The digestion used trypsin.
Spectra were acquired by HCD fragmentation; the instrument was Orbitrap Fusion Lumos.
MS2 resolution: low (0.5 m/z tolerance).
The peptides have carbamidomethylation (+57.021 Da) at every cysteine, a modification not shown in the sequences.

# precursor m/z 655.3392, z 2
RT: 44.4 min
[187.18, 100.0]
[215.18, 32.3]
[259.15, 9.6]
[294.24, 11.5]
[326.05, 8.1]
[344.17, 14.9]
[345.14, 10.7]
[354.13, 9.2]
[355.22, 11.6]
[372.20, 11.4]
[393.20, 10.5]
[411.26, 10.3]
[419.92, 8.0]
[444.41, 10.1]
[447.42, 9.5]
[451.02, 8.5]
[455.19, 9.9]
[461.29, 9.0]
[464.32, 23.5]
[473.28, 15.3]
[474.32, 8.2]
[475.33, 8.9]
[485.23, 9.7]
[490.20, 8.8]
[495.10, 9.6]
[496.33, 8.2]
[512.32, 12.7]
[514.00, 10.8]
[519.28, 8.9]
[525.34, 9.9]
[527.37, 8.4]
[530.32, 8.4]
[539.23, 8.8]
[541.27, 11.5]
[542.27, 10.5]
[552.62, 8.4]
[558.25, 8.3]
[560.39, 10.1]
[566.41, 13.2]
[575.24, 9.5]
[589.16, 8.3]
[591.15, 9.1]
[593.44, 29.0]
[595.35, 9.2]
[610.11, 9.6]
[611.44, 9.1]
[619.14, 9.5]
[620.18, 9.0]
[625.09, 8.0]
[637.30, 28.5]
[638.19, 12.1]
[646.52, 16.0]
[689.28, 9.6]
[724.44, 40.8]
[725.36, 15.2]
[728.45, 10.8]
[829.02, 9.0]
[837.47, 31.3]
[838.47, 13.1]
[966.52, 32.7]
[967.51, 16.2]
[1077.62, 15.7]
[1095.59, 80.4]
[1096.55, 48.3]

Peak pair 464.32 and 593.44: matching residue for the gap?
The residue mass of glutamate (E) is 129.04, which matches the gap of 129.12.

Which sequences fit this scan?
TLEEIMEGLFK
Probability correct: 99%

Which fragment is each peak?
[(187.18, "a2"), (1095.59, "y9"), (1096.55, "y9 13C"), (724.44, "y6"), (966.52, "y8"), (215.18, "b2"), (837.47, "y7"), (593.44, "y5"), (464.32, "y4"), (967.51, "y8 13C"), (646.52, "parent-18(2+)"), (1077.62, "y9-18"), (473.28, "b4"), (725.36, "y6 13C"), (344.17, "b3"), (838.47, "y7 13C"), (294.24, "y2"), (455.19, "b4-18")]

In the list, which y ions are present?
y2, y4, y5, y6, y7, y8 and y9.

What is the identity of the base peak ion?
The signal at m/z 187.18 is annotated a2: the first 2 residues (TL), charge 1+, minus CO.